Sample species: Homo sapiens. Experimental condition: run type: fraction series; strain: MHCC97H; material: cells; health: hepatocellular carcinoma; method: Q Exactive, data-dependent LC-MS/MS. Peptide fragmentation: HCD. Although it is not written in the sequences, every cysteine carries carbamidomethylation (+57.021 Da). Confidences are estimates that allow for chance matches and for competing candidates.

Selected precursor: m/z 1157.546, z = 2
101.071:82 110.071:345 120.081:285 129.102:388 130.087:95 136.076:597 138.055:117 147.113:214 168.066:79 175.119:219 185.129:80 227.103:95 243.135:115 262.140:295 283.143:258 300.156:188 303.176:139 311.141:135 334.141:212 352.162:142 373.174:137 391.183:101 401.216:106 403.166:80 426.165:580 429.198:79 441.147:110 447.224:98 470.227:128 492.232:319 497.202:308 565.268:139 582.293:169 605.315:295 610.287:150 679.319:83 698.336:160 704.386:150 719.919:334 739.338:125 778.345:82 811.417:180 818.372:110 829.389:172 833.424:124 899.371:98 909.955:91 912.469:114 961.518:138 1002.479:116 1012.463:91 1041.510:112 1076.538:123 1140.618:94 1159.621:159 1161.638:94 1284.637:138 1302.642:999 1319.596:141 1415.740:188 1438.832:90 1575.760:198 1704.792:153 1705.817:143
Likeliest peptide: YFDALECLPEDKEVLTEDK (almost certain, 99%)
Formula: C102H156N22O37S
Calculated monoisotopic mass: 2313.0722 Da
Bonds covered: 16 of 18
Stretches of unproven order: Y1-F2, P9-E10
What each peak is: y11 = 1302.642 | imm(Y) = 136.076 | b3 = 426.165 | y1-H2O = 129.102 | y4 = 492.232 | b4 = 497.202 | y5 = 605.315 | y2 = 262.140 | imm(F) = 120.081 | a2 = 283.143 | y1 = 147.113 | int FDA = 334.141 | y13 = 1575.760 | int DAL = 300.156 | y12 = 1415.740 | a5 = 582.293 | int PEDKEV = 698.336 | y14 = 1704.792 | b5 = 610.287 | y6 = 704.386 | y8 = 961.518 | y11-H2O = 1284.637 | y3-H2O = 373.174 | b2 = 311.141 | int PEDK = 470.227 | b6 = 739.338 | y7 = 833.424 | y9 = 1076.538 | y17++ = 1002.479 | int LE = 243.135 | y3 = 391.183 | int FDAL = 447.224 | b7 = 899.371 | y1-NH3 = 130.087 | int PE = 227.103 | b8 = 1012.463 | int LEC = 403.166 | int AL = 185.129 | int DALE = 429.198